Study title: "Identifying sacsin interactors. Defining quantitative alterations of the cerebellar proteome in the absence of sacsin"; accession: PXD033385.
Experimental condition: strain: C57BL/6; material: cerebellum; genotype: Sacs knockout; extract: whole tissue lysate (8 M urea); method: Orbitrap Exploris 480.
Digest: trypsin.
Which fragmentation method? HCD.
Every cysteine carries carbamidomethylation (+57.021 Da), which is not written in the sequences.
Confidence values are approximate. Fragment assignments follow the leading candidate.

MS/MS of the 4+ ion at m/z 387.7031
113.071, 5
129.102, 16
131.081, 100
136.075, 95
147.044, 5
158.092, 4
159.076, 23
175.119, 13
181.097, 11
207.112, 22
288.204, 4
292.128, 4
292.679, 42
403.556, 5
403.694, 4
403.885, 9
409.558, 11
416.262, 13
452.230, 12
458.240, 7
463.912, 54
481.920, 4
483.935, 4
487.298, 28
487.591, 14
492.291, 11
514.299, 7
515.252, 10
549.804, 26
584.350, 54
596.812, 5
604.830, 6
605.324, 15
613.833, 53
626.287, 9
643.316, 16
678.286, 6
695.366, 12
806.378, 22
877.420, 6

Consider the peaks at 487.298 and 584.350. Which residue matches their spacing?
Here the gap is 97.052, a match for proline (P) with its residue mass of 97.053.

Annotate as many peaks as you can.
{"175.119": "y1", "288.204": "y2", "416.262": "y3", "487.298": "y4", "584.350": "y5", "292.679": "y5^2+", "492.291": "y8^2+", "549.804": "y9^2+", "613.833": "y10^2+", "409.558": "y10^3+", "695.366": "y11^2+", "463.912": "y11^3+", "487.591": "y12^3+", "159.076": "b2", "158.092": "y1-NH3", "604.830": "y10-H2O^2+", "605.324": "y10-NH3^2+", "131.081": "a2", "292.128": "internal YQ", "136.075": "imm Y"}

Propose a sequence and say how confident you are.
SAYQDRDKPAQIR
Reliability: 99%

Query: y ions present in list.
y1, y2, y3, y4, y5, y8, y9, y10, y11 and y12.

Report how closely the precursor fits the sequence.
The calculated value is m/z 387.7036, and the resulting error is -1.2 ppm.

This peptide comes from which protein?
T-complex protein 1 subunit delta (Cct4, P80315, Mus musculus), residues 22 to 34.